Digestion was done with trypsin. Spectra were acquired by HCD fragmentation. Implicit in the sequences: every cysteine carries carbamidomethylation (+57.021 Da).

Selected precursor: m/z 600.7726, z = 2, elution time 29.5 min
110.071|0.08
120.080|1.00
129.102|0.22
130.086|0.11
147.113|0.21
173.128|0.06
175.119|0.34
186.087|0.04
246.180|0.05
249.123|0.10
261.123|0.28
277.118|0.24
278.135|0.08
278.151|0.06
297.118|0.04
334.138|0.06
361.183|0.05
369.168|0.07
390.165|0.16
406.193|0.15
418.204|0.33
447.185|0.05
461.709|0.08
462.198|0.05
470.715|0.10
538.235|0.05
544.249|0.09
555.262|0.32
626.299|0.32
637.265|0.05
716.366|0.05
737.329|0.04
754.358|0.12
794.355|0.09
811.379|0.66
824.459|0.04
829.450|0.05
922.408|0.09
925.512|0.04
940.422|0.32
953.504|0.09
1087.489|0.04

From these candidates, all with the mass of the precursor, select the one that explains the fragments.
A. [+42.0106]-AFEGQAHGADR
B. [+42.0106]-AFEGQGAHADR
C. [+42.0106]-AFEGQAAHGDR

Which one? A, [+42.0106]-AFEGQAHGADR. Matched b and y ions: 16 for A, 13 for B and 14 for C.

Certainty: confident
Labelled peaks:
  175.119 y1
  361.183 y3
  418.204 y4
  555.262 y5
  278.135 y5^2
  626.299 y6
  754.358 y7
  811.379 y8
  406.193 y8^2
  940.422 y9
  470.715 y9^2
  1087.489 y10
  544.249 y10^2
  261.123 b2
  390.165 b3
  447.185 b4
  538.235 y5-NH3
  737.329 y7-NH3
  369.168 y7-NH3^2
  794.355 y8-NH3
  922.408 y9-H2O
  461.709 y9-H2O^2
  462.198 y9-NH3^2
  186.087 int. GQ
  249.123 int. FE-CO
  277.118 int. FE
  334.138 int. FEG
  110.071 imm. H
  120.080 imm. F